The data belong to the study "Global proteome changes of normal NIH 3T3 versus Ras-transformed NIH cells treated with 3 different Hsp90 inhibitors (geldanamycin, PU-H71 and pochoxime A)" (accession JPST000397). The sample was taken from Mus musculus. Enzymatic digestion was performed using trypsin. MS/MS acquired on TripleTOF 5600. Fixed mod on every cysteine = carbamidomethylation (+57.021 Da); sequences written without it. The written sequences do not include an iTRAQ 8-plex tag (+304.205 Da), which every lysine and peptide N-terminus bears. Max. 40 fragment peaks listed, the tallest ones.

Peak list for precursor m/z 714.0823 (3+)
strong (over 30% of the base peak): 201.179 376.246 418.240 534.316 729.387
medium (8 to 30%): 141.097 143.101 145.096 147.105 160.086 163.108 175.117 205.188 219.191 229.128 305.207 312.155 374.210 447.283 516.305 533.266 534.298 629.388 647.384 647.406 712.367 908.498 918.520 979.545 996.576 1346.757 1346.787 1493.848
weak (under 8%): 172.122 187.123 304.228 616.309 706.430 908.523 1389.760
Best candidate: AASIFGGAKPVDTAAR
Estimated confidence: high, 99%
Mods: only the fixed ones; Chemical formula: C81[13C]14H158N26[15N]2O27; Calculated monoisotopic mass: 2139.2262 Da; Matched intensity: 63%; Bonds covered: 11 of 15; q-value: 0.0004; From protein: Eukaryotic translation initiation factor 4B (Eif4b, Q8BGD9); Residues: 357-372; Precursor neutral mass: 2139.225 Da
Annotation: 175.117 -> y1; 418.240 -> y4; 533.266 -> y5; 729.387 -> y7; 1346.757 -> y11; 1493.848 -> y12; 376.246 -> b1; 447.283 -> b2; 534.316 -> b3; 647.406 -> b4; 908.523 -> b7; 979.545 -> b8; 706.430 -> b9^2; 229.128 -> y2-NH3; 712.367 -> y7-NH3; 516.305 -> b3-H2O; 629.388 -> b4-H2O; 312.155 -> int. PVD